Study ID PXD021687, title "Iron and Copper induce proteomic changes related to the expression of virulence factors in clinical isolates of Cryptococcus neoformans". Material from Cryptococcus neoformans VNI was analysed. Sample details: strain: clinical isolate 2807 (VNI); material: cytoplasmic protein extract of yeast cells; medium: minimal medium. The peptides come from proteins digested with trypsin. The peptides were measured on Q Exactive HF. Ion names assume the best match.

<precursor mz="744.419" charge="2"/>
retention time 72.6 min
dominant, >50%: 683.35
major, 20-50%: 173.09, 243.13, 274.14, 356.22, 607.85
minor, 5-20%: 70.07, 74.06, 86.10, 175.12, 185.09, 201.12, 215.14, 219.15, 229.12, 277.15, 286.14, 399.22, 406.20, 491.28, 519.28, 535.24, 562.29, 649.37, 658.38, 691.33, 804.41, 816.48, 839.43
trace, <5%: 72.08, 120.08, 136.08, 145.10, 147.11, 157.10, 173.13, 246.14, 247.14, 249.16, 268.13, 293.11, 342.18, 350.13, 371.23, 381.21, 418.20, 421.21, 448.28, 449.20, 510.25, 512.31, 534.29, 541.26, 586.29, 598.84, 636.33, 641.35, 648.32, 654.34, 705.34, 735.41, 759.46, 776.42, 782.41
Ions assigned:
- y1 +K, 147.11
- y4 +TSI, 448.28
- y7 +PLT, 759.46
- y8 +G, 816.48
- y12++, 607.85
- y13++ +T, 658.38
- b2 +TA, 173.09
- b3 +T, 274.14
- y7-H2O++, 371.23
- y12-H2O++, 598.84
- y13-H2O++, 649.37
- b6-H2O, 541.26
- b7-H2O, 654.34
- a1, 74.06
- a2, 145.10
- a3, 246.14
- precursor-H2O++, 735.41
- internal TPS-H2O, 268.13
- internal TPS, 286.14
- internal PSTI, 399.22
- P immonium, 70.07
- L/I immonium, 86.10
Best match: TATPSTIGPLTTSIK
P(correct): 90%
Modifications: none | Molecular formula: C65H114N16O23 | Calculated mass: 1486.8243 Da | Backbone bonds with an ion: 6 of 14 | Order not fixed by the main ion series: T1-A2, P4-I7, P9-T11, T12-I14
Probably co-isolated: LELYEGVPPAQDR, charge 2, m/z 743.88; its peaks: y1 175.12, b2 243.13, b3 356.22, y3 418.20, b4 519.28, y5 586.29, b5 648.32, y6 683.35, b6 705.34, y7 782.41, b7 804.41, y8 839.43